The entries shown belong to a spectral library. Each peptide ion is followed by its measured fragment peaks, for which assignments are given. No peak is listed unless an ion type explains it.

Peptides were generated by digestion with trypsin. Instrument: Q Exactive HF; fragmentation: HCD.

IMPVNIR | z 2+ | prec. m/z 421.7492
(104.054, 107) "immonium M"
(112.088, 17) "immonium R-NH3"
(158.093, 25) "y1-NH3"
(169.134, 986) "PV-CO internal"
(175.119, 135) "y1"
(197.129, 81) "PV internal"
(200.140, 31) "NI-CO internal"
(214.119, 13) "VN internal"
(217.137, 613) "a2"
(228.135, 32) "NI internal"
(245.132, 45) "b2"
(271.177, 21) "y2-NH3"
(288.203, 33) "y2"
(299.688, 385) "y5^2"
(311.172, 91) "PVN internal"
(327.201, 11) "VNI internal"
(402.247, 219) "y3"
(424.256, 19) "PVNI internal"
(501.316, 201) "y4"
(581.342, 61) "y5-NH3"
(598.368, 1000) "y5"
(729.407, 43) "y6"
Estimated confidence: 99%

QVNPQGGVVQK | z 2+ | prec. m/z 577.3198
(101.071, 337) "a1"
(129.102, 372) "y1-H2O"
(130.087, 197) "y1-NH3"
(147.113, 234) "y1"
(200.139, 1000) "a2"
(210.124, 272) "b2-H2O"
(211.108, 248) "b2-NH3"
(226.119, 263) "PQ internal"
(228.134, 454) "b2"
(257.160, 169) "y2-H2O"
(258.144, 242) "y2-NH3"
(275.171, 170) "y2"
(294.178, 177) "y6^2"
(324.166, 284) "b3-H2O"
(325.150, 169) "b3-NH3"
(340.161, 127) "NPQ internal"
(342.176, 159) "b3"
(374.240, 280) "y3"
(398.222, 111) "y8-NH3^2"
(406.735, 619) "y8^2"
(439.229, 127) "b4"
(504.775, 91) "y10-NH3^2"
(530.326, 100) "y5"
(538.298, 110) "PQGGVV internal"
(568.314, 325) "p-H2O^2"
(587.351, 525) "y6"
(762.384, 98) "b8-H2O"
(812.464, 964) "y8"
(926.515, 488) "y9"
Estimated confidence: 99%

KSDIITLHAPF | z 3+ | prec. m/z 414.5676
(101.108, 39) "a1"
(110.072, 1000) "immonium H"
(120.081, 925) "immonium F"
(166.086, 415) "y1"
(188.138, 36) "a2"
(198.124, 60) "b2-H2O"
(199.108, 39) "b2-NH3"
(216.135, 62) "b2"
(263.139, 306) "y2"
(313.150, 115) "b3-H2O"
(316.150, 51) "SDI internal"
(322.188, 190) "LHA internal"
(331.161, 246) "b3"
(352.198, 624) "TLH internal"
(416.251, 278) "a4"
(423.234, 421) "TLHA internal"
(426.235, 97) "b4-H2O"
(444.245, 527) "b4"
(445.754, 37) "b8-H2O^2"
(446.257, 41) "b8-H2O^2 isotope"
(454.763, 114) "b8^2"
(471.235, 49) "y4"
(557.330, 69) "b5"
(685.360, 68) "y6"
(771.459, 137) "b7"
Estimated confidence: 99%

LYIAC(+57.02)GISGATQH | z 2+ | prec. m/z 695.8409
(101.071, 86) "immonium Q"
(110.072, 126) "immonium H"
(133.044, 124) "immonium C(cam)"
(136.076, 676) "immonium Y"
(156.077, 384) "y1"
(185.128, 123) "IA internal"
(198.087, 181) "SGA-H2O internal"
(216.098, 142) "SGA internal"
(249.160, 1000) "a2"
(277.155, 981) "b2"
(331.142, 136) "C(+57.02)GI internal"
(385.180, 138) "y3"
(390.240, 181) "b3"
(513.238, 151) "y5"
(600.272, 348) "y6"
(687.333, 141) "p-NH3^2"
(770.381, 319) "y8"
(878.433, 118) "b8"
(930.404, 196) "y9"
(1001.451, 388) "y10"
(1114.523, 105) "y11"
Estimated confidence: 99%

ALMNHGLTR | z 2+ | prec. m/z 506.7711
(104.053, 484) "immonium M"
(110.072, 348) "immonium H"
(157.134, 1000) "a2"
(175.119, 333) "y1"
(185.129, 696) "b2"
(195.086, 56) "HG internal"
(252.109, 55) "NH internal"
(276.165, 89) "y2"
(292.169, 439) "y5^2"
(340.679, 94) "y6-NH3^2"
(349.190, 157) "y6^2"
(406.197, 154) "y7-NH3^2"
(414.710, 373) "y7^2"
(446.272, 471) "y4"
(462.742, 57) "y8-NH3^2"
(471.248, 172) "y8^2"
(498.262, 120) "p-NH3^2"
(583.331, 336) "y5"
(680.349, 83) "y6-NH3"
(697.375, 593) "y6"
(811.386, 111) "y7-NH3"
(828.414, 600) "y7"
Estimated confidence: 99%

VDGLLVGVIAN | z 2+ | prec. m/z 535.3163
(116.035, 34) "y1-NH3"
(129.103, 50) "VG-CO internal"
(133.061, 1000) "y1"
(143.118, 51) "GL-CO internal"
(157.097, 53) "VG internal"
(157.133, 90) "IA-CO internal"
(171.113, 46) "GL internal"
(185.129, 184) "IA internal"
(185.164, 74) "LV-CO internal"
(187.071, 287) "y2-NH3"
(187.107, 34) "a2"
(204.098, 426) "y2"
(213.158, 59) "LV internal"
(215.102, 74) "b2"
(256.165, 84) "VGV internal"
(270.181, 248) "LVG internal"
(272.124, 183) "b3"
(284.196, 86) "GLL internal"
(286.139, 221) "DGL internal"
(317.182, 67) "y3"
(341.217, 92) "GVIA internal"
(357.212, 93) "a4"
(369.250, 55) "LVGV internal"
(383.266, 53) "GLLV internal"
(385.207, 134) "b4"
(399.223, 138) "y4-NH3"
(470.294, 41) "a5"
(480.280, 30) "b5-H2O"
(498.291, 119) "b5"
(555.314, 74) "y6-NH3"
(597.362, 25) "b6"
(626.388, 46) "a7"
(636.370, 39) "b7-H2O"
(654.380, 144) "b7"
(753.452, 49) "b8"
Estimated confidence: 99%